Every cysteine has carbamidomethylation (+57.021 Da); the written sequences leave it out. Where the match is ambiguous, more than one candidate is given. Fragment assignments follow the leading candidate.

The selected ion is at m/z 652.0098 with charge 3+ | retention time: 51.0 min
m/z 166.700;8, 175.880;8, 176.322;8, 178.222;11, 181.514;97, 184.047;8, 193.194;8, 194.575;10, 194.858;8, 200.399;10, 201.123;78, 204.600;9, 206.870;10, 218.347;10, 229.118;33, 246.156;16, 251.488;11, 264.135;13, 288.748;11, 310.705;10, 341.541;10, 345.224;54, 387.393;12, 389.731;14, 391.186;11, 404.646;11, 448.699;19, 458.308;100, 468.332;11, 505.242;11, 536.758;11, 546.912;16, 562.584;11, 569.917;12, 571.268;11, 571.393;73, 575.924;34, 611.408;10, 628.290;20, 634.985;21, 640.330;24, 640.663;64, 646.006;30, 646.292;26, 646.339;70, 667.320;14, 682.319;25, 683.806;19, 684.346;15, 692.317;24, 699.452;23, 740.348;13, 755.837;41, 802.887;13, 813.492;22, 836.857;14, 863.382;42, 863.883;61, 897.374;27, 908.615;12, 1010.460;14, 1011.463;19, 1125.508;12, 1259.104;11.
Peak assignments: {"246.16": "y2", "345.22": "y3", "458.31": "y4", "571.39": "y5", "699.45": "y6", "813.49": "y7", "571.27": "b5", "684.35": "b6", "628.29": "b11++", "692.32": "b12++", "667.32": "b6-NH3", "391.19": "b7-H2O++", "897.37": "b8-NH3", "448.70": "b8-H2O++", "1010.46": "b9-NH3", "505.24": "b9-H2O++", "683.81": "b12-NH3++", "740.35": "b13-NH3++", "264.14": "a2", "646.01": "parent-H2O+++", "646.34": "parent-NH3+++", "201.12": "int(ID-CO)", "229.12": "int(ID)"}
Peptide call: QYAAHIDDLNNQLIVAR (confidence 0.99)
Chemical formula: C85H136N26O27
Calculated monoisotopic mass: 1953.0068 Da
Precursor mass error: +0.4 ppm
Explained intensity: 48%
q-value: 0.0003
Source protein: Uncharacterized protein (CHLRE_10g430700v5, A0A2K3D9U8)
Protein positions: 2392-2408
Protein's organism: Chlamydomonas reinhardtii
Measured neutral mass: 1953.008 Da
Order not shown by the fragments: Q1-H5, D7-N10, A16-R17

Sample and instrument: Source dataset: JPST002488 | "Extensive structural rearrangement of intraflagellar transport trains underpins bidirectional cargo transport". Derived from Chlamydomonas reinhardtii. The sample: strain: CC-4422 (dhc1b-3, mt+); genotype: dhc1b-3 temperature-sensitive dynein-2 heavy chain mutant; material: cilia; treatment: 34 °C for 10 hours, in situ DSSO cross-linking; medium: Tris-acetate-phosphate (TAP); extract: DSSO cross-linked peptides, size exclusion chromatography fraction; fraction: SEC B12. The protease here was trypsin. The spectra were recorded on Orbitrap Eclipse.